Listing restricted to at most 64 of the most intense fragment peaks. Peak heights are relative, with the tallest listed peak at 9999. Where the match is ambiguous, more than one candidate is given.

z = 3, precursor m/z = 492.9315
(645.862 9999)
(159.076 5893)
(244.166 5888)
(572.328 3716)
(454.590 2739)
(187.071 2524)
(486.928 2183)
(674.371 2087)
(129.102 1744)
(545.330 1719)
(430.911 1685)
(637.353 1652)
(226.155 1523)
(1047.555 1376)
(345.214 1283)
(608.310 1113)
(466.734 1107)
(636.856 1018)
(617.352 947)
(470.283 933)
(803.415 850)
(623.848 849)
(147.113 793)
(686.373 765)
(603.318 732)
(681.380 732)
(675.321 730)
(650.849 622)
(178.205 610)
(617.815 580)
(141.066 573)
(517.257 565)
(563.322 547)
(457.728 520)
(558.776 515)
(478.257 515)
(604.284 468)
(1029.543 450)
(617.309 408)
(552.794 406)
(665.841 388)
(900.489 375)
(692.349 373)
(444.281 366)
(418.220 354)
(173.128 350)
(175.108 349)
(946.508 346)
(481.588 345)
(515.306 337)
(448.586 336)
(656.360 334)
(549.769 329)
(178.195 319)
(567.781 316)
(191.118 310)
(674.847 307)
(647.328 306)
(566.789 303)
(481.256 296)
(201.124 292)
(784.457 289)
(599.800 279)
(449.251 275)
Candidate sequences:
1) DAFNRAKETVTPK, probability 99%
Modified residues: none | Chemical formula: C64H105N19O21 | Theoretical neutral mass: 1475.7732 Da | Backbone bonds with an ion: 12 of 12 | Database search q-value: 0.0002 | Organism: Physcomitrium patens | Precursor neutral mass: 1475.773 Da | Residues whose order the peaks leave open: none
Fragment assignments: 147.113 is y1; 244.166 is y2; 345.214 is y3; 444.281 is y4; 545.330 is y5; 674.371 is y6; 515.306 is y9++; 572.328 is y10++; 645.862 is y11++; 430.911 is y11+++; 681.380 is y12++; 454.590 is y12+++; 187.071 is b2; 604.284 is b5; 675.321 is b6; 803.415 is b7; 466.734 is b8++; 517.257 is b9++; 566.789 is b10++; 617.309 is b11++; 665.841 is b12++; 129.102 is y1-H2O; 226.155 is y2-H2O; 656.360 is y6-H2O; 784.457 is y7-H2O; 563.322 is y10-H2O++; 636.856 is y11-H2O++; 637.353 is y11-NH3++; 457.728 is b8-H2O++; 608.310 is b11-H2O++; 159.076 is a2; 647.328 is a6; 486.928 is prec-H2O+++; 173.128 is int TV-CO; 201.124 is int TV; 418.220 is int FNR; 470.283 is int NRAK; 617.815 is b11++ M+1

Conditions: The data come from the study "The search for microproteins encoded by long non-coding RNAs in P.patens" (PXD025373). Organism: Physcomitrium patens. Sample details: material: gametophore; extract: endogenous peptides. Protease treatment was omitted before the peptides were measured. Acquired on Q Exactive HF with HCD.